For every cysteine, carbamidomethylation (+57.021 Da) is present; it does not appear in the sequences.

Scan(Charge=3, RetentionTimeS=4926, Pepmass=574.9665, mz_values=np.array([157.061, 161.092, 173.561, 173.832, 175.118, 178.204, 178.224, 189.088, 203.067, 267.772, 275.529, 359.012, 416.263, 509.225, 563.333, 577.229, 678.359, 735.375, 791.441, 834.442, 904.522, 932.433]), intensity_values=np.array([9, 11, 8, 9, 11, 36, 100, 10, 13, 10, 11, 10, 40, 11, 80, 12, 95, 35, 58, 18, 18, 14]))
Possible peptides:
1. SDCTLK[GG]ILDFGLAR, 0.99
Modifications: a diglycine remnant of ubiquitin on K6
Molecular formula: C74H123N21O24S
Share of listed intensity explained: 53%
Residues whose order the peaks leave open: S1-D2, C3-L5, G11-A13
Annotated peaks: 175.118 -> y1, 203.067 -> b2, 416.263 -> y4, 563.333 -> y5, 577.229 -> b5, 678.359 -> y6, 791.441 -> y7, 904.522 -> y8

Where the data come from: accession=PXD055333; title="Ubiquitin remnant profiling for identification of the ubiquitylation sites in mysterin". The sample comes from Homo sapiens. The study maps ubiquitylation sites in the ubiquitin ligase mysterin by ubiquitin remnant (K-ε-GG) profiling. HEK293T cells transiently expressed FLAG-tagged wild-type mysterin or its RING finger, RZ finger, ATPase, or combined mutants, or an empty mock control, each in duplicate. Sample conditions: strain: HEK293T; material: cells; genotype: mysterin RING finger mutant (H4014N) overexpression; extract: K-ε-GG ubiquitin remnant peptide enrichment. Proteins were proteolysed with trypsin. The mass spectrometer used was Orbitrap Fusion Lumos, with HCD as the fragmentation method.